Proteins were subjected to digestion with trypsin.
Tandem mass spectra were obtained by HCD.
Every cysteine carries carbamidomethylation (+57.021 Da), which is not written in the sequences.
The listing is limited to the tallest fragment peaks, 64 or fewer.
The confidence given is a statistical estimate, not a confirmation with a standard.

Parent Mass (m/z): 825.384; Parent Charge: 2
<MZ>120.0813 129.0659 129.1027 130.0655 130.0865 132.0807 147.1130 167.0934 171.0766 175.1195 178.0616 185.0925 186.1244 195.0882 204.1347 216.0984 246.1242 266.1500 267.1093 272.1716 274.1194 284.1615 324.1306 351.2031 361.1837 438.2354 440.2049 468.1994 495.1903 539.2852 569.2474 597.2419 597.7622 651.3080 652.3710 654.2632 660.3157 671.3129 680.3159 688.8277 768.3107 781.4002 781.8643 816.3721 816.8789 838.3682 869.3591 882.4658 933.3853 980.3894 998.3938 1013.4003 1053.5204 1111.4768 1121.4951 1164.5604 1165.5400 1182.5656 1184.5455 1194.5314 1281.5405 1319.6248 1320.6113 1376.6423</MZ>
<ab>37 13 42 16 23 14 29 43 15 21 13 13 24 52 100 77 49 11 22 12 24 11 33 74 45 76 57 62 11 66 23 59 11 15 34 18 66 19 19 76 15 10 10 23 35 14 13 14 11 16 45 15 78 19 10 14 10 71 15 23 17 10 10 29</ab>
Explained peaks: y1 +K at 147.11; y2 +G at 204.13; y3 +F at 351.20; y4 +S at 438.24; y5 +T at 539.29; y6 +L at 652.37; y8 +TE at 882.47; y10 +GN at 1053.52; y11 +E at 1182.57; y12 +H at 1319.62; y12^2 at 660.32; y13 +G at 1376.64; y13^2 at 688.83; y14^2 +W at 781.86; b2 +SW at 274.12; b4 +GH at 468.20; b5 +E at 597.24; b6 +G at 654.26; b7 +N at 768.31; b8 +T at 869.36; b9 +E at 998.39; b10 +L at 1111.48; y1-H2O at 129.10; y1-NH3 at 130.09; y2-H2O at 186.12; y11-H2O at 1164.56; y11-NH3 at 1165.54; y12-H2O^2 at 651.31; y13-NH3^2 at 680.32; b9-H2O at 980.39; b11-H2O^2 at 597.76; b12-H2O at 1281.54; a2 at 246.12; a4 at 440.20; a5 at 569.25; prec-H2O^2 at 816.37; GH-CO internal at 167.09; GH internal at 195.09; NT internal at 216.10; HE internal at 267.11; GHE internal at 324.13; imm. F at 120.08; prec-H2O^2 isotope at 816.88
Best hit: SWGHEGNTELTSFGK - near certain
Molecular formula: C72H104N20O25
Calculated monoisotopic mass: 1648.7481 Da
Residues whose order the peaks leave open: none